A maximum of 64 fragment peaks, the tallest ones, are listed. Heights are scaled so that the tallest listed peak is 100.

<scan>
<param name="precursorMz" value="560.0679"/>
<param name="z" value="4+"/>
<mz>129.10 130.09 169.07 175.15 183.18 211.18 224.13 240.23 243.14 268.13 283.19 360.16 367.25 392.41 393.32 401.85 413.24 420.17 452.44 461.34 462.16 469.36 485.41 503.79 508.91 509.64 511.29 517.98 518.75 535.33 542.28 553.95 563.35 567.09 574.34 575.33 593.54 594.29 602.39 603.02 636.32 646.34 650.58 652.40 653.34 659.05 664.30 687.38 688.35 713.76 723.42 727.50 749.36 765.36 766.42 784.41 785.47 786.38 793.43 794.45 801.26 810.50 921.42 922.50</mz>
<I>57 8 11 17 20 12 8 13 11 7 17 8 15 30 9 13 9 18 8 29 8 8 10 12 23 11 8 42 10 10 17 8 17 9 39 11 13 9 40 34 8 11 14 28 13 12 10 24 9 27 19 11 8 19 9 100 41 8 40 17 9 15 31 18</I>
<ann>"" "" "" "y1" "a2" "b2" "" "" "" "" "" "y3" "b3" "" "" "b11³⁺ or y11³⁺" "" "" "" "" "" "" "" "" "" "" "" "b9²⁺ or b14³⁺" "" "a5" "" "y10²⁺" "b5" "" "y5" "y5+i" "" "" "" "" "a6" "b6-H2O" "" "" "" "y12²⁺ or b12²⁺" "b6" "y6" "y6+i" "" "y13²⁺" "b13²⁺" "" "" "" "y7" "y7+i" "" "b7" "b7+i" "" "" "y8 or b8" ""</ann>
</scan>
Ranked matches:
#1 (-nh3)-QVRPVTEKLPANHPLLTGQR (confidence 0.99)
Chemical formula: C99H165N31O28; Precursor mass error: -0.7 ppm; Share of listed intensity explained: 47%; Bonds covered: 11 of 19; Observed mass: 2236.242 Da

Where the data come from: The sample was taken from Mus musculus. The sample: material: spinal cord lysate; extract: SDS-PAGE gel slice, in-gel trypsin digest. Spectra from Orbitrap Fusion Lumos. Fragment m/z values are accurate only to about 0.5.